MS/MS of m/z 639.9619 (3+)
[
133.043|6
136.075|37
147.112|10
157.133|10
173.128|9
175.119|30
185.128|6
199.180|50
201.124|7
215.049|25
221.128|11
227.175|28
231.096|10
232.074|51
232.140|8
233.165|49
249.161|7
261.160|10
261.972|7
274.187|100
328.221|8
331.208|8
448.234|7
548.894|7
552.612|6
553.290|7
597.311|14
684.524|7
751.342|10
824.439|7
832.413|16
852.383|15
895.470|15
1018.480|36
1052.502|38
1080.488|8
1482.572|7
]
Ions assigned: 175.119: y1 +R | 274.187: y2 +V | 597.311: y5 +HAD | 824.439: y7 +NL | 895.470: y8 +A | 448.234: y8^2 | 232.074: b2 +AC(cam) | 553.290: y10-H2O^2 | 133.043: C(cam) immonium
First choice: AC(cam)FTEADEVANLHADVR
Match confidence: good
Modified residues: carbamidomethylation on C2 | Elemental formula: C80H124N24O29S | Precursor mass error: -2.5 ppm | Bond coverage: 6 of 16 | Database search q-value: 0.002 | Stretches of unproven order: A1-C2, F3-V9, N11-L12, H13-D15

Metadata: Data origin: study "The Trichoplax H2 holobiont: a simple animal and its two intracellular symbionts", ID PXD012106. Sampled organism(s): Trichoplax sp. H2. The sample: material: whole animals. The digestion used trypsin. The measurements used Q Exactive as the mass spectrometer and HCD for fragmentation.